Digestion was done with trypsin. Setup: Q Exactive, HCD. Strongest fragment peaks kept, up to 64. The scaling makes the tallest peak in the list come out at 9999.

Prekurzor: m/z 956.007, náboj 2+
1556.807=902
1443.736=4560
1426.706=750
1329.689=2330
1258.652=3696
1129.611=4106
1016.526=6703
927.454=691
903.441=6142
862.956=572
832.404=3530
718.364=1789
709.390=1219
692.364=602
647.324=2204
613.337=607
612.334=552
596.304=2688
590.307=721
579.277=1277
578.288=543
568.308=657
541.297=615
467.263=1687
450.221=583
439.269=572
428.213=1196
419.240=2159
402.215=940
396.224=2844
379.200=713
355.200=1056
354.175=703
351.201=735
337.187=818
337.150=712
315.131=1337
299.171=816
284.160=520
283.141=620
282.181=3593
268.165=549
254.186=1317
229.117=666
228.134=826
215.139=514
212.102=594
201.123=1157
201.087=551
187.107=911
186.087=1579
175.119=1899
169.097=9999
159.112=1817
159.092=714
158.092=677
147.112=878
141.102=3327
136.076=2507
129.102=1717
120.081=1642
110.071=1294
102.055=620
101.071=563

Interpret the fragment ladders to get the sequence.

The 2+ precursor ion, m/z 956.007, has neutral mass 1909.999 Da.

The y ions, taken from the C-terminus, build up from water plus a proton (19.018):
y1 175.119: +156.101 = R
y3 419.240: +244.121 = a mass that would fit F + P, or L/I + M
y5 590.307: +171.067 = a mass that would fit G + N
y6 647.324: +57.017 = G
y7 718.364: +71.040 = A
y8 832.404: +114.040 = N
y9 903.441: +71.037 = A
y10 1016.526: +113.085 = L/I
y11 1129.611: +113.085 = L/I
y12 1258.652: +129.041 = E
y13 1329.689: +71.037 = A
y14 1443.736: +114.047 = N
y15 1556.807: +113.071 = L/I
Interval from the last y ion to the full peptide (MH+): 354.20 = an open gap

For the b series, read from the N-terminus and start from a proton (1.007):
b2 187.107: +186.100 = a mass that would fit S + V
b3 284.160: +97.053 = P
b4 355.200: +71.040 = A

Together the steps give <186.100>PALNAELLANAG<171.067><244.121>R, with each open stretch written as its mass. Leu and Ile weigh the same, so both are written L.

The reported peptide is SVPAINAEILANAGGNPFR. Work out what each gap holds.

186.100: SV, 186.100 by calculation
171.067: GN, 171.064 by calculation
244.121: PF, 244.121 by calculation
Its calculated mass is 1910.001 Da, and the precursor gives 1909.999.

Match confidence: high
Fragment matches:
102.055: Imm-E
120.081: Imm-F
158.092: y1-NH3
159.112: a2
169.097: b2-H2O
175.119: y1
186.087: internal-NA
187.107: b2
201.087: internal-AE
212.102: internal-NP
228.134: internal-IN
268.165: internal-VPA
282.181: internal-PAI
284.160: b3
299.171: internal-AIN
315.131: internal-NAE
337.187: b4-H2O
355.200: b4
396.224: internal-PAIN
402.215: y3-NH3
419.240: y3
428.213: internal-INAE
467.263: internal-PAINA
590.307: y5
596.304: internal-PAINAE
647.324: y6
718.364: y7
832.404: y8
862.956: y17++
903.441: y9
1016.526: y10
1129.611: y11
1258.652: y12
1329.689: y13
1426.706: y14-NH3
1443.736: y14
1556.807: y15